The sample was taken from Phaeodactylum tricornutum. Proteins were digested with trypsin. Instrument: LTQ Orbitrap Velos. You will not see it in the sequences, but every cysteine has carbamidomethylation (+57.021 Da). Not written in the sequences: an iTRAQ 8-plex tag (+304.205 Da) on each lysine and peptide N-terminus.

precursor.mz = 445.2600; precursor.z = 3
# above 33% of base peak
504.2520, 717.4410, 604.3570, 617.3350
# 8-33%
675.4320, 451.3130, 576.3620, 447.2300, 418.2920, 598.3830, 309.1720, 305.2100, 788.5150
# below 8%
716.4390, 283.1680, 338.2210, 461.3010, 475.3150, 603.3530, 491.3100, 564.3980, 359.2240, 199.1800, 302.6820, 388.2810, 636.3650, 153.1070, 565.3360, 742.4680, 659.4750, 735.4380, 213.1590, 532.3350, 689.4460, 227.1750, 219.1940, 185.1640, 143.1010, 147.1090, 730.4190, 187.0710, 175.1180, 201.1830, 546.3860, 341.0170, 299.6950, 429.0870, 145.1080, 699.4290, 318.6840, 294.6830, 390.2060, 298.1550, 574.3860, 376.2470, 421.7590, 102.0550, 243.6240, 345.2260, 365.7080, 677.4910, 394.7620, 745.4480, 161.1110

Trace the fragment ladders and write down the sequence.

A precursor at m/z 445.2600 with charge 3+ means a neutral mass of 1332.758 Da.

The y series goes from the C-terminus, and its starting value is water plus a proton (19.018):
y1 175.1180: +156.1002 = R
y3 390.2060: +215.0880 = a gap consistent with N + T, or Q + S
y4 447.2300: +57.0240 = G
y5 504.2520: +57.0220 = G
y6 617.3350: +113.0830 = L/I
y7 730.4190: +113.0840 = L/I
From the final y ion to the whole peptide (MH+): 603.35 = a stretch of undetermined residues

For the b series, read from the N-terminus and start from a proton (1.007):
b1 418.2920: +417.2847 = L/I with the terminal +304.21
b2 475.3150: +57.0230 = G
b3 604.3570: +129.0420 = E
b4 717.4410: +113.0840 = L/I

Together the steps give LGELLGG<215.0880>R, with each open stretch written as its mass. Mass does not tell L from I, so L stands for either.

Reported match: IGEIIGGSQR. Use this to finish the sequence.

215.0880 = SQ (calculated 215.091)
Calculated mass 1332.767 Da; observed 1332.758 Da.

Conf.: confident, 99%
Matched peaks: 102.0550 = imm. E | 175.1180 = y1 | 187.0710 = internal GE | 199.1800 = internal II-CO | 227.1750 = internal II | 243.6240 = y5-H2O^2 | 305.2100 = whole tag | 309.1720 = y6^2 | 365.7080 = y7^2 | 390.2060 = y3 | 418.2920 = b1 | 447.2300 = y4 | 475.3150 = b2 | 504.2520 = y5 | 576.3620 = a3 | 604.3570 = b3 | 617.3350 = y6 | 689.4460 = a4 | 699.4290 = b4-H2O | 717.4410 = b4 | 730.4190 = y7